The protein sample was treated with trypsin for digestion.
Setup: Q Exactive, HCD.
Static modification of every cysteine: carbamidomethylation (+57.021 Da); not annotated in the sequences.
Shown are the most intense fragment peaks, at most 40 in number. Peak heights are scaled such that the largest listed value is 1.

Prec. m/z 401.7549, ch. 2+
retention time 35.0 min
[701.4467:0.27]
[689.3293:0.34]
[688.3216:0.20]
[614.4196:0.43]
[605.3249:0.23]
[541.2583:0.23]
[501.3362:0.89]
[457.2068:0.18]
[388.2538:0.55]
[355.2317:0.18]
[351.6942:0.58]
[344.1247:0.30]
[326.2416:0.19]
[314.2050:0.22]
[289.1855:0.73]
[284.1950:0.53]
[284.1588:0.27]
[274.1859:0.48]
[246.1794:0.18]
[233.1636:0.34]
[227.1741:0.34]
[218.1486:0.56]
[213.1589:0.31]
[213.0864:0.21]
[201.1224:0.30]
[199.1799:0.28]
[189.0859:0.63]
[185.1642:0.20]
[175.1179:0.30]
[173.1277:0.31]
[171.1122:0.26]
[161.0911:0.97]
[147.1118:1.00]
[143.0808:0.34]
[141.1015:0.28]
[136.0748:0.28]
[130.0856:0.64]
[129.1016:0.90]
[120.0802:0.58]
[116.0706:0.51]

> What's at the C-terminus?
Lysine, K.

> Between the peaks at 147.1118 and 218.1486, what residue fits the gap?
The gap equals 71.0368 and corresponds to alanine (A), which has a residue mass of 71.0371.

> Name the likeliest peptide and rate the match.
TSILVAAK [99%]

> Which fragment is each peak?
129.1016 (y1-H2O), 130.0856 (y1-NH3), 143.0808 (internal-AA), 147.1118 (y1), 161.0911 (a2), 171.1122 (internal-VA), 185.1642 (internal-LV-CO), 189.0859 (b2), 199.1799 (internal-IL-CO), 201.1224 (y2-NH3), 213.1589 (internal-LV), 218.1486 (y2), 227.1741 (internal-IL), 284.1588 (b3-H2O), 284.1950 (internal-LVA), 289.1855 (y3), 314.2050 (internal-SIL), 326.2416 (internal-ILV), 355.2317 (internal-LVAA), 388.2538 (y4), 501.3362 (y5), 614.4196 (y6), 701.4467 (y7)

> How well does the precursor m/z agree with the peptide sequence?
The computed m/z is 401.7553; the error is therefore -0.9 ppm.

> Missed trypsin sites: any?
Zero missed sites.

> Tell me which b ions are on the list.
b2.